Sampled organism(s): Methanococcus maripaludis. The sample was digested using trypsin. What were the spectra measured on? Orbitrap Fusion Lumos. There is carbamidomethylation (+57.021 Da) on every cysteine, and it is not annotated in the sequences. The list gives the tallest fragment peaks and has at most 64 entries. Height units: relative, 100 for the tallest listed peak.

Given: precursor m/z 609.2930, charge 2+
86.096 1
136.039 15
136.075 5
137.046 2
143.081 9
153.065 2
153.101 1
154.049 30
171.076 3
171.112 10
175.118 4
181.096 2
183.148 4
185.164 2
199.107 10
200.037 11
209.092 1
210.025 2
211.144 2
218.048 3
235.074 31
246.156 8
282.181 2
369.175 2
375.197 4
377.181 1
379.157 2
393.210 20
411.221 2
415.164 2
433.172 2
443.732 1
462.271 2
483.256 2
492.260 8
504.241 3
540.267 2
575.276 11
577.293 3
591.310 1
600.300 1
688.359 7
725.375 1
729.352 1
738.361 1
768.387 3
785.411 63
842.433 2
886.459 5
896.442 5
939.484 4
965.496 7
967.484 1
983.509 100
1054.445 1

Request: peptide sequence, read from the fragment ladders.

Since the precursor at m/z 609.2930 has charge 2+, its neutral mass is 1216.571 Da.

y ladder (C-terminus first), start = water + proton (19.018):
y1 175.118: +156.100 = R
y2 246.156: +71.038 = A
y3 375.197: +129.041 = E
y4 504.241: +129.044 = E
y5 575.276: +71.035 = A
y6 688.359: +113.083 = L/I
y7 785.411: +97.052 = P
y8 886.459: +101.048 = T
y9 983.509: +97.050 = P
Whole peptide (MH+) minus the last y ion: 234.07 = a gap that could be M(+15.99) + S

b ladder, starting at 1.007 for a proton, read from the N-terminus:
b2 235.074: +234.067 = a gap that could be M(+15.99) + S
b4 433.172: +198.098 = a gap that could be P + T

That gives [234.067]PTPLAEEAR; these steps do not settle the rest. Leu and Ile weigh the same, so both are written L.

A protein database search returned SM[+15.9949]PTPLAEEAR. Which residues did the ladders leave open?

Gap 234.067 -> SM[+15.9949] (234.067)
Peptide mass: 1216.576 Da (calculated).

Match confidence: almost certain, 99%
Fragment matches: 86.10 imm L/I, 171.08 b2-CH4SO, 171.11 internal PT-CO, 175.12 y1, 181.10 internal PT-H2O, 183.15 internal PL-CO, 199.11 internal PT, 211.14 internal PL, 235.07 b2, 246.16 y2, 282.18 internal PLA, 369.18 b4-CH4SO, 375.20 y3, 393.21 y7^2+, 411.22 internal PLAE, 415.16 b4-H2O, 433.17 b4, 443.73 y8^2+, 483.26 y9-H2O^2+, 492.26 y9^2+, 504.24 y4, 540.27 internal PLAEE, 575.28 y5, 577.29 precursor-CH4SO^2+, 688.36 y6, 768.39 y7-NH3, 785.41 y7, 886.46 y8, 965.50 y9-H2O, 983.51 y9